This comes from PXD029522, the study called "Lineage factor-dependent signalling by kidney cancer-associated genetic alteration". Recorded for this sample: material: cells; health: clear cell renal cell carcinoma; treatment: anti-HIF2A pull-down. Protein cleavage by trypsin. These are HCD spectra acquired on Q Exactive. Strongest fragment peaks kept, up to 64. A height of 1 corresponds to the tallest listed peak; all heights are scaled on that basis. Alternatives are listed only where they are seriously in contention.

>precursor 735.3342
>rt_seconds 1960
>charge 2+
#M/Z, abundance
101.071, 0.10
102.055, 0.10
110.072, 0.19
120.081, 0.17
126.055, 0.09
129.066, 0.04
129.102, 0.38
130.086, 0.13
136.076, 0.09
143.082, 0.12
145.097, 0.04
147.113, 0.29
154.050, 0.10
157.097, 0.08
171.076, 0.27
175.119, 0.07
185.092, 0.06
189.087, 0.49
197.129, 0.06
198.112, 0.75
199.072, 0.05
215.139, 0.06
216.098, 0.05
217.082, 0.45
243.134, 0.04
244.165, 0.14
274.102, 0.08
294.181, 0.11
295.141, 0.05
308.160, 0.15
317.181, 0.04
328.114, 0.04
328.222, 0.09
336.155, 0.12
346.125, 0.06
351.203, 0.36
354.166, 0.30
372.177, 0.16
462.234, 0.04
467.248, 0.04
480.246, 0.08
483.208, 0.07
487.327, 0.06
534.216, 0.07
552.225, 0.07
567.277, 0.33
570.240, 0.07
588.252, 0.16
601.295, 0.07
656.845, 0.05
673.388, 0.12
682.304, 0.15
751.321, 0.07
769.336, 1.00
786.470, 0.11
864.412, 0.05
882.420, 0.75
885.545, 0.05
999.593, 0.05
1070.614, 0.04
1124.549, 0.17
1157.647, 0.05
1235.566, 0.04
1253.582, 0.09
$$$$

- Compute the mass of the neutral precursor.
  1468.654 Da, the result of (m/z minus 1.00728) times 2.

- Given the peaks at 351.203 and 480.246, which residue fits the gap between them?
  Gap: 129.043 | Match: glutamate (E) | Residue mass: 129.043

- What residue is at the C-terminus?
  Lysine, i.e. K.

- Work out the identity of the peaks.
  147.113	y1+
294.181	y2+
351.203	y3+
480.246	y4+
567.277	y5+
682.304	y6+
769.336	y7+
882.420	y8+
1124.549	y9+
1253.582	y10+
217.082	b2+
346.125	b3+
588.252	b4+
129.102	y1-H2O+
130.086	y1-NH3+
462.234	y4-H2O+
751.321	y7-H2O+
864.412	y8-H2O+
199.072	b2-H2O+
328.114	b3-H2O+
570.240	b4-H2O+
189.087	a2+
274.102	internal-SEG
354.166	internal-EK[Glutaryl]-H2O
372.177	internal-EK[Glutaryl]
102.055	Imm-E
120.081	Imm-F

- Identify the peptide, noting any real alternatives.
  SEEK[Glutaryl]ISDSEGFK
Conf.: high, 90%

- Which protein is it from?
  Splicing factor, proline- and glutamine-rich (SFPQ, P23246), residues 268 to 279.

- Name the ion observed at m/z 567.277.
  The ion at m/z 567.277 is y5+, corresponding to the last 5 residues (SEGFK), charge 1+.

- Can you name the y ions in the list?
  y1, y2, y3, y4, y5, y6, y7, y8, y9 and y10.

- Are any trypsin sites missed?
  No site was missed.